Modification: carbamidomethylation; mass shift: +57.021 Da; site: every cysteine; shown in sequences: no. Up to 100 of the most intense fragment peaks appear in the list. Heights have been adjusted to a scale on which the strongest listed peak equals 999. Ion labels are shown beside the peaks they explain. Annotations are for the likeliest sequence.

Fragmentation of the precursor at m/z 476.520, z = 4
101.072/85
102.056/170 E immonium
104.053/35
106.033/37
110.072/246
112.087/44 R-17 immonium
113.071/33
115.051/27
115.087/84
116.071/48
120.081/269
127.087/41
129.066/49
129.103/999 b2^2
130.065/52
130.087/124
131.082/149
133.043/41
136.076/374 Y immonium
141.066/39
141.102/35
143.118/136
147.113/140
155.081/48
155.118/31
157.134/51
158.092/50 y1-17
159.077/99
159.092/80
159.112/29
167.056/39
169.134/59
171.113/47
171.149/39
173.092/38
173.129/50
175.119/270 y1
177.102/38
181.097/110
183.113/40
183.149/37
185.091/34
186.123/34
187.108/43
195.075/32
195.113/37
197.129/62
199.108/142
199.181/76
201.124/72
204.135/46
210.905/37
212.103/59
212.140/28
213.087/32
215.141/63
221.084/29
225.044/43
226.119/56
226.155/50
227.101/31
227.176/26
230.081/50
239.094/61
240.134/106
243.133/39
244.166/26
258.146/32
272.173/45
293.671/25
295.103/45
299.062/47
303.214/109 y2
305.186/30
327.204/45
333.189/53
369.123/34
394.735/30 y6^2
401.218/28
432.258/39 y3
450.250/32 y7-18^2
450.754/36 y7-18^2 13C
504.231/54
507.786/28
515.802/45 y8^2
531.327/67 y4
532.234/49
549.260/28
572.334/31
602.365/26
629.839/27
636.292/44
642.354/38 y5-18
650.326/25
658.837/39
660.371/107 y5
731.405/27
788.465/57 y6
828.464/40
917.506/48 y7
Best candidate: KKPNYELLEKEVEKR (99%)
Molecular formula: C85H143N23O26
Share of listed intensity explained: 35%
Backbone bonds with an ion: 9 of 14
Observed mass: 1902.051 Da

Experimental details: Species of origin: Homo sapiens. Sample conditions: material: peripheral blood mononuclear cells; treatment: inflammatory stimulation; extract: nuclear proteins; method: Q Exactive LC-MS/MS. The protease used was trypsin. Fragmentation was done with HCD.